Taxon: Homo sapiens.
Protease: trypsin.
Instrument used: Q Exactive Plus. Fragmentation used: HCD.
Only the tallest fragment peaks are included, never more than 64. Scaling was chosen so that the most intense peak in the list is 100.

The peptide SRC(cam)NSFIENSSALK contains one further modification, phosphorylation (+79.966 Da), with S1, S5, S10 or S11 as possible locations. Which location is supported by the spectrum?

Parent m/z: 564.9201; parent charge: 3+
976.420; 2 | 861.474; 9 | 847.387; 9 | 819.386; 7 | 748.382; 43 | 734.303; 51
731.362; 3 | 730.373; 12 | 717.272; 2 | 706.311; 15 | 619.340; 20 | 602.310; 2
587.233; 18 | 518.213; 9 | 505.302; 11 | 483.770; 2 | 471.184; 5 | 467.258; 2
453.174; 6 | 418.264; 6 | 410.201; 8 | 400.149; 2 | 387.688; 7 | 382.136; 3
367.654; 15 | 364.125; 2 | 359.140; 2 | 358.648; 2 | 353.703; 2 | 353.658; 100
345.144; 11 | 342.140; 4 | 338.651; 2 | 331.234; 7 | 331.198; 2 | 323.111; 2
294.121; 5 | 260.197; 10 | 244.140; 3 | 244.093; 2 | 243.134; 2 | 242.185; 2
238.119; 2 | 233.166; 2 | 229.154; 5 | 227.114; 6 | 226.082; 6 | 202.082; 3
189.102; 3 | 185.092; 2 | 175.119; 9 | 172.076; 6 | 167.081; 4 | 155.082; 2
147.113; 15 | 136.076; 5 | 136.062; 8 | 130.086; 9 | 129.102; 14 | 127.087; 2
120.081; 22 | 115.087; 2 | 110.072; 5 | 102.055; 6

A modification at S5 accounts for b2 at 244.140 and b4 at 518.213, whereas one at S1 does not. The site that agrees with y5 at 505.302, y6 at 619.340 and y7 at 748.382 is S5 and not S10. S5 fits y5 at 505.302, y6 at 619.340 and y7 at 748.382; the alternative, S11, fails to. The answer is S5, corresponding to SRC(cam)NS(ph)FIENSSALK.

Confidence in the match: very high, 99%
Matched peaks: 734.303: b6-98 | 748.382: y7 | 120.081: imm(F) | 619.340: y6 | 587.233: b5-98 | 147.113: y1 | 367.654: b6-98^2 | 129.102: y1-18 | 730.373: y7-18 | 505.302: y5 | 260.197: y2 | 130.086: y1-17 | 518.213: b4 | 847.387: b7-98 | 861.474: y8 | 331.234: y3 | 418.264: y4 | 102.055: imm(E) | 226.082: internal EN-18 | 227.114: b2-17 | 294.121: b5-98^2 | 731.362: y7-17 | 244.140: b2 | 202.082: internal NS | 243.134: internal IE | 242.185: y2-18 | 717.272: b12^2 | 244.093: internal EN | 976.420: b8-98 | 602.310: y6-17